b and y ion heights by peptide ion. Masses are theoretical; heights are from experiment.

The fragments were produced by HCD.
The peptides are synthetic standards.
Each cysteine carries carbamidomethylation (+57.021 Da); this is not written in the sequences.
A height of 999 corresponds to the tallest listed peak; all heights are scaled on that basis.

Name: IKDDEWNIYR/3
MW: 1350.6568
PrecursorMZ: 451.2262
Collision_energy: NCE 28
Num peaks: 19
175.119 190 y1+
226.137 50 y3++
236.624 20 b4++
242.186 60 b2+
283.158 10 y4++
338.182 929 y2+
357.213 30 b3+
376.198 20 y5++
394.185 90 b6++
451.206 50 b7++
451.266 949 y3+
472.240 90 b4+
565.309 999 y4+
601.283 250 b5+
619.794 160 y9++
751.389 80 y5+
787.362 100 b6+
901.405 130 b7+
1110.485 20 y8+

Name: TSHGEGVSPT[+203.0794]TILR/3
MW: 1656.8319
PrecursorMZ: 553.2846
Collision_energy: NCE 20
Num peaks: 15
175.119 50 y1+
288.203 40 y2+
326.146 340 b3+
334.654 40 b7++
378.170 300 b8++
383.167 80 b4+
426.696 70 b9++
452.261 210 y6++
495.777 70 y7++
502.335 150 y4+
512.210 380 b5+
569.231 80 b6+
668.300 999 b7+
755.332 709 b8+
903.515 70 y6+

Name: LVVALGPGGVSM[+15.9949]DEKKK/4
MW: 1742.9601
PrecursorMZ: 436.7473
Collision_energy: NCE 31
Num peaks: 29
147.113 240 y1+
213.160 390 b2+
266.676 30 y4++
275.208 110 y2+
312.228 300 b3+
383.265 380 b4+
397.707 20 y6++
397.873 919 y11+++
403.303 80 y3+
416.880 80 y12+++
441.223 320 y7++
478.254 40 y14+++
490.758 80 y8++
496.349 30 b5+
519.268 240 y9++
532.345 70 y4+
544.299 20 y16+++
547.779 999 y10++
553.371 120 b6+
596.306 490 y11++
624.816 450 y12++
647.372 90 y5+
681.358 180 y13++
716.877 130 y14++
794.408 40 y6+
881.440 140 y7+
980.508 10 y8+
1037.530 20 y9+
1094.551 40 y10+

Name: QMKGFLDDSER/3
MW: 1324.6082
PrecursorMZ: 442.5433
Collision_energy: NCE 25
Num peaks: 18
175.119 70 y1+
196.100 10 y3++
253.614 20 y4++
304.162 70 y2+
311.127 50 y5++
353.191 10 b6++
367.669 40 y6++
391.194 360 y3+
410.705 10 b7++
506.221 529 y4+
533.762 100 y9++
592.291 90 b5+
599.282 70 y10++
621.247 999 y5+
705.375 20 b6+
734.332 90 y6+
881.400 20 y7+
938.421 50 y8+

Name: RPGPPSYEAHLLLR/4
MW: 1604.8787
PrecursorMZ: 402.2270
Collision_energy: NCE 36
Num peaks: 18
175.119 110 y1+
204.621 30 b4++
254.161 180 b2+
288.203 50 y2+
311.183 999 b3+
326.219 80 y5++
361.737 30 y6++
401.287 110 y3+
408.235 40 b4+
426.259 20 y7++
507.790 20 y8++
514.371 160 y4+
551.306 20 y9++
651.430 110 y5+
722.467 120 y6+
851.510 80 y7+
1014.573 30 y8+
1101.605 40 y9+

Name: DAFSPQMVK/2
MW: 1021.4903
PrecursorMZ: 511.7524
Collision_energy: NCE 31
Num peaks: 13
147.113 180 y1+
187.071 400 b2+
246.181 70 y2+
301.670 230 y5++
334.140 150 b3+
345.186 20 y6++
377.222 170 y3+
418.720 30 y7++
421.172 40 b4+
505.280 60 y4+
602.333 999 y5+
689.365 889 y6+
836.433 579 y7+

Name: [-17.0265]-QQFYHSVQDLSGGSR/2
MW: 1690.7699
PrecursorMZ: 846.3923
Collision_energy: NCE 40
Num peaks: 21
175.119 240 y1+
240.098 699 b2+
262.151 40 y2+
319.172 60 y3+
376.194 190 y4+
387.166 649 b3+
463.226 230 y5+
550.230 40 b4+
571.781 100 y11++
576.310 979 y6+
687.289 220 b5+
691.337 250 y7+
774.321 120 b6+
819.396 330 y8+
873.389 30 b7+
918.464 410 y9+
1001.448 20 b8+
1005.496 999 y10+
1116.474 50 b9+
1142.555 340 y11+
1305.618 70 y12+

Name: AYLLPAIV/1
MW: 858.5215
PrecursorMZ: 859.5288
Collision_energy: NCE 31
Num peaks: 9
231.170 310 y2+
235.108 759 b2+
302.207 30 y3+
348.192 999 b3+
399.260 799 y4+
461.276 100 b4+
512.344 80 y5+
558.329 40 b5+
629.366 120 b6+